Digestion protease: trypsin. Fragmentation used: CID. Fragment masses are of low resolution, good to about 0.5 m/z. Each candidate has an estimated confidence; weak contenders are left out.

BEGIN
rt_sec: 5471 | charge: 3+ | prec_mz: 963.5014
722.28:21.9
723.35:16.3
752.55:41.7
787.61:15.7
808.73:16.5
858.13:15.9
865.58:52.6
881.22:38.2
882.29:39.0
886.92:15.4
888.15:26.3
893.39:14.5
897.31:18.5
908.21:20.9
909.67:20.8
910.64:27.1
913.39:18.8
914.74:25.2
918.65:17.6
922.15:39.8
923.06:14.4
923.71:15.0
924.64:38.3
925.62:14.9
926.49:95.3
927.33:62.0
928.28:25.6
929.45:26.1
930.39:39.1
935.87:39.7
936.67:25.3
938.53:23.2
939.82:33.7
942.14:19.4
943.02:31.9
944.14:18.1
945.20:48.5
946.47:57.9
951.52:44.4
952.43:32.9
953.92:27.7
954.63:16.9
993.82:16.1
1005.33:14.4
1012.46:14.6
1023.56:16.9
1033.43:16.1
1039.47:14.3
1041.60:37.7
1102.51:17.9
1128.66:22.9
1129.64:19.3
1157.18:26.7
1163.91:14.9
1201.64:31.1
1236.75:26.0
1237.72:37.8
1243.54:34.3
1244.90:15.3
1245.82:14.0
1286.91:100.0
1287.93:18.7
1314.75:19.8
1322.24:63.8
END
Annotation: 926.49 [y10], 1041.60 [y11 +D], 1128.66 [y12 +S], 1314.75 [y14 +DA], 722.28 [b8], 1033.43 [b11 +PDV], 1243.54 [b13 +PI], 752.55 [b15²⁺ +LF], 881.22 [b18²⁺ +ADA], 924.64 [b19²⁺ +S], 1201.64 [b25²⁺], 1286.91 [b27²⁺ +AV], 1322.24 [b28²⁺ +A], 1023.56 [y11-H2O], 927.33 [y10 M+1], 1129.64 [y12 M+1]
Candidate: WAAAPGPAPDVPILFADASDPASLAAVAAR
Match confidence: 90%
Modifications: none
Chemical formula: C132H202N34O39
Precursor mass error: -1.5 ppm
Bonds covered: 11 of 29
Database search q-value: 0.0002
Neutral mass: 2887.482 Da